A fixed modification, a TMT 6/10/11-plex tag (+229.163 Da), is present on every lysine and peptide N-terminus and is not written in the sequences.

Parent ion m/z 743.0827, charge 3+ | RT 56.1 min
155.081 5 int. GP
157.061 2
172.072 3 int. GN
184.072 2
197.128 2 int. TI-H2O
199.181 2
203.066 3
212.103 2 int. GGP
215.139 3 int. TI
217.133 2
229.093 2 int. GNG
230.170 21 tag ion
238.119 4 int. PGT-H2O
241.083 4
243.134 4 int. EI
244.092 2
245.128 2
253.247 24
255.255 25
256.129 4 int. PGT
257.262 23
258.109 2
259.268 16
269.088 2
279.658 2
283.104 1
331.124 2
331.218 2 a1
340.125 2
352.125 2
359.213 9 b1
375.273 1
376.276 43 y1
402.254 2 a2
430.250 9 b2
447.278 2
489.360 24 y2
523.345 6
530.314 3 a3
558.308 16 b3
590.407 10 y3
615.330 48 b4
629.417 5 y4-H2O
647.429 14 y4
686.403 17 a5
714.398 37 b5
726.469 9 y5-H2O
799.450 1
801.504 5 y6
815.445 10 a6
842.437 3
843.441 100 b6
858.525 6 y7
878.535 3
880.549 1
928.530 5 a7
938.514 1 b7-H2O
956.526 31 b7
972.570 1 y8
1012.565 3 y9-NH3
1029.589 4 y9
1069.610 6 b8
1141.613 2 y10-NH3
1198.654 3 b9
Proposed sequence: EAQGVEIIEGNGGPGTIK (secure)
Modified residues: only the fixed ones
Molecular formula: C91[13C]8H165N23[15N]2O32
Calculated mass: 2226.2262 Da
Explained intensity: 78%
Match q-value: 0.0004

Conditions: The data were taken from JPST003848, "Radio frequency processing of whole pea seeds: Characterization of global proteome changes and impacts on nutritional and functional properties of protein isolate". Sample: Lathyrus oleraceus subsp. oleraceus. Recorded for this sample: material: seed protein isolate. Digestion enzyme: trypsin. MS/MS acquired on Q Exactive.